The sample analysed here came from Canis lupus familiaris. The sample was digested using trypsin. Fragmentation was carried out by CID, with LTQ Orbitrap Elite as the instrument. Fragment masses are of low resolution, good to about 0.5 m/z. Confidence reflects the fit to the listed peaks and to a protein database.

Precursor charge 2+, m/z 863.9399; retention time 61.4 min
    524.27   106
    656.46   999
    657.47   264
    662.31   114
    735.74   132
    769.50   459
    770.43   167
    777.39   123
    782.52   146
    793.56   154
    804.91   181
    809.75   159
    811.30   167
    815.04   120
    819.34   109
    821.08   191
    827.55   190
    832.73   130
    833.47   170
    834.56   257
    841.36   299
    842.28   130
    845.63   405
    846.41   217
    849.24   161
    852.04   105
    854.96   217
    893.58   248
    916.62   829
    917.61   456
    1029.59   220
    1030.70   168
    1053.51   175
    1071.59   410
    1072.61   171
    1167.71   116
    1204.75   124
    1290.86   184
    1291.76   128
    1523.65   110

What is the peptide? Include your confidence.
SGEYSC(pam)IFLPELLGK
Match probability: 0.90

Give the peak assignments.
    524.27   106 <b5>
    656.46   999 <y6>
    657.47   264 <y6 M+1>
    662.31   114 <?>
    735.74   132 <?>
    769.50   459 <y7>
    770.43   167 <y7 M+1>
    777.39   123 <?>
    782.52   146 <?>
    793.56   154 <?>
    804.91   181 <?>
    809.75   159 <?>
    811.30   167 <b7>
    815.04   120 <?>
    819.34   109 <?>
    821.08   191 <?>
    827.55   190 <?>
    832.73   130 <?>
    833.47   170 <?>
    834.56   257 <?>
    841.36   299 <?>
    842.28   130 <?>
    845.63   405 <?>
    846.41   217 <?>
    849.24   161 <?>
    852.04   105 <?>
    854.96   217 <prec-H2O++>
    893.58   248 <?>
    916.62   829 <y8>
    917.61   456 <y8 M+1>
    1029.59   220 <y9>
    1030.70   168 <y9 M+1>
    1053.51   175 <b9-H2O>
    1071.59   410 <b9>
    1072.61   171 <b9 M+1>
    1167.71   116 <?>
    1204.75   124 <?>
    1290.86   184 <y11>
    1291.76   128 <y11 M+1>
    1523.65   110 <b13>

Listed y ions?
y6, y7, y8, y9 and y11.

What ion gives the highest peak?
The peak at m/z 656.46 is y6: the last 6 residues (PELLGK), charge 1+.

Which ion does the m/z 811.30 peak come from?
You are looking at b7 at m/z 811.30, which corresponds to the first 7 residues (SGEYSCI), charge 1+.